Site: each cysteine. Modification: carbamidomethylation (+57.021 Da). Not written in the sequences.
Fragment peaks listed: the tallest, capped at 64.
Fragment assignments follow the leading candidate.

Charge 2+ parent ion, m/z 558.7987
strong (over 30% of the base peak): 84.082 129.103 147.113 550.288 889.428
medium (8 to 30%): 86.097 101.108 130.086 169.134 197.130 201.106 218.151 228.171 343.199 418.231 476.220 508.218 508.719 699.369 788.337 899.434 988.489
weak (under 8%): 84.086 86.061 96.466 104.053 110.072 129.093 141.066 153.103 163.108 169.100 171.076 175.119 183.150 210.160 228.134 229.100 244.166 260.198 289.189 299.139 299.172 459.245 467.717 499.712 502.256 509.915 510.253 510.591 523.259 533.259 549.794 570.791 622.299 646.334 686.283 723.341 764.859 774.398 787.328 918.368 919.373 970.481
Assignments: 147.113 is y1 +K; 218.151 is y2 +A; 289.189 is y3 +A; 418.231 is y4 +E; 533.259 is y5 +D; 646.334 is y6 +L; 774.398 is y7 +Q; 889.428 is y8 +D; 988.489 is y9 +V; 228.171 is b2 +KV; 343.199 is b3 +D; 699.369 is b6 +QLD; 970.481 is b9 +EAA; 129.103 is y1-H2O; 130.086 is y1-NH3; 210.160 is b2-H2O; 101.108 is a1; 549.794 is precursor-H2O++; 550.288 is precursor-NH3++; 84.082 is immonium K-NH3; 86.097 is immonium L/I
Best hit: KVDQLDEAAK (confident)
Modified residues: none; Precursor mass error: +0.5 ppm; Explained intensity: 60%; Cleavages seen: 9 of 9; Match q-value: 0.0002; Protein match: Uncharacterized protein (WBGene00118206, A0A2A6CZ65); Species: Pristionchus pacificus; Neutral mass: 1115.583 Da; Order not shown by the fragments: none

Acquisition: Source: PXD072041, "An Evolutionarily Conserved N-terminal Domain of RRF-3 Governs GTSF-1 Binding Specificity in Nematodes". Species in the dataset: Caenorhabditis briggsae and Pristionchus pacificus. Enzyme used for proteolysis: trypsin. Instrument = Q Exactive Plus; fragmentation = HCD.